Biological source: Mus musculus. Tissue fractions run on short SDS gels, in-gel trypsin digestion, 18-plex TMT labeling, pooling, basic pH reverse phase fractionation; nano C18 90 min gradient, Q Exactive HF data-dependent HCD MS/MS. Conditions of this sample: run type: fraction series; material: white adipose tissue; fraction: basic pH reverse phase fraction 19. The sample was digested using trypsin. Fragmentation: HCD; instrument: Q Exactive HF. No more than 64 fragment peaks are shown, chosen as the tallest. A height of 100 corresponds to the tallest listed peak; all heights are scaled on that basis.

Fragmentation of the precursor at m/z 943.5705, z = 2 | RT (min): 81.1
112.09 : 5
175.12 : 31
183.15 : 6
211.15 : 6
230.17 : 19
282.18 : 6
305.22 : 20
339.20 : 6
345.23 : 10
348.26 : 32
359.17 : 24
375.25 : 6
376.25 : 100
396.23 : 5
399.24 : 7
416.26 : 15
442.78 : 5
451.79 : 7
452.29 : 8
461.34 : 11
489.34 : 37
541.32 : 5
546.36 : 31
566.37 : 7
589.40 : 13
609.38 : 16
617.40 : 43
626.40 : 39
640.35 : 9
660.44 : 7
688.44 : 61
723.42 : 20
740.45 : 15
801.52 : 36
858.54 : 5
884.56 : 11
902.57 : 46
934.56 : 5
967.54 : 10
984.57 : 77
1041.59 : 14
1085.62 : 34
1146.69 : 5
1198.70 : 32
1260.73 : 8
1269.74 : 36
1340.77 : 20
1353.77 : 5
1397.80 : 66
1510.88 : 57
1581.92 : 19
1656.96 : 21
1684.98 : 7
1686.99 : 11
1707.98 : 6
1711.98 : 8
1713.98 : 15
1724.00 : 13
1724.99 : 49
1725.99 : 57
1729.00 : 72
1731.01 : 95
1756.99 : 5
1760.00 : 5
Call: [+304.2071]-ALGAALTPFNPLAGLR
Estimated confidence: 99%
Molecular formula: C81[13C]7H145N21[15N]2O22
Calculated mass: 1885.1110 Da
Mass error: +8.2 ppm
Intensity explained: 69%
Bond coverage: 12 of 15
Taxon: Mus musculus
Stretches of unproven order: P8-F9, P11-L12, G14-L15
Interpreted peaks: 112.09 (imm R-NH3) | 175.12 (y1) | 183.15 (PL-CO internal) | 211.15 (PL internal) | 282.18 (PLA internal) | 305.22 (intact tag) | 339.20 (PLAG internal) | 345.23 (y3) | 348.26 (a1) | 359.17 (PFN internal) | 376.25 (b1) | 396.23 (NPLA internal) | 399.24 (y4-NH3) | 416.26 (y4) | 452.29 (PLAGL internal) | 461.34 (a2) | 489.34 (b2) | 546.36 (b3) | 589.40 (a4) | 609.38 (y6-NH3) | 617.40 (b4) | 626.40 (y6) | 640.35 (PFNPLA internal) | 660.44 (a5) | 688.44 (b5) | 723.42 (y7-NH3) | 740.45 (y7) | 801.52 (b6) | 884.56 (b7-H2O) | 902.57 (b7) | 934.56 (p-H2O²⁺) | 967.54 (y9-NH3) | 984.57 (y9) | 1085.62 (y10) | 1146.69 (b9) | 1198.70 (y11) | 1260.73 (b10) | 1269.74 (y12) | 1340.77 (y13) | 1397.80 (y14) | 1510.88 (y15)